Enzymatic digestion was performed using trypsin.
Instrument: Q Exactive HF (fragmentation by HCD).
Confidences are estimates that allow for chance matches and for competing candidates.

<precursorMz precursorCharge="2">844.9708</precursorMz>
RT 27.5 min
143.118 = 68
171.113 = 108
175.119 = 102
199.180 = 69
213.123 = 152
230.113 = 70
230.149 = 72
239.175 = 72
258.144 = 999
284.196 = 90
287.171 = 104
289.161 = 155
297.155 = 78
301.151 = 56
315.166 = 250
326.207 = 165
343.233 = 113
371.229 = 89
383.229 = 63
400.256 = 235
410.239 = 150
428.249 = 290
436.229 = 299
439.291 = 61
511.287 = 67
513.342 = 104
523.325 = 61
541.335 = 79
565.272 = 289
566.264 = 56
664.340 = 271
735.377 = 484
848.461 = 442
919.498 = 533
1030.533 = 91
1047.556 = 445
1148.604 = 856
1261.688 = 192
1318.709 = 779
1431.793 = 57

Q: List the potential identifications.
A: SGLIGLTQALAVEFGGR (99%)

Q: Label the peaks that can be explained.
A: 143.118 is internal GL-CO, 171.113 is internal GL, 175.119 is y1+, 230.113 is internal TQ, 230.149 is a3+, 258.144 is b3+, 284.196 is internal GLI, 289.161 is y3+, 301.151 is internal TQA, 343.233 is a4+, 371.229 is b4+, 400.256 is a5+, 410.239 is b5-H2O+, 428.249 is b5+, 436.229 is y4+, 513.342 is a6+, 523.325 is b6-H2O+, 541.335 is b6+, 565.272 is y5+, 664.340 is y6+, 735.377 is y7+, 848.461 is y8+, 919.498 is y9+, 1030.533 is y10-NH3+, 1047.556 is y10+, 1148.604 is y11+, 1261.688 is y12+, 1318.709 is y13+, 1431.793 is y14+

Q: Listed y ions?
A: y1, y3, y4, y5, y6, y7, y8, y9, y10, y11, y12, y13 and y14.

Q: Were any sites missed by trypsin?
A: No, none.

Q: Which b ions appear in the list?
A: b3, b4, b5 and b6.

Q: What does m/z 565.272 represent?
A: Ion: y5+. m/z: 565.272. Corresponds to the last 5 residues (EFGGR), charge 1+.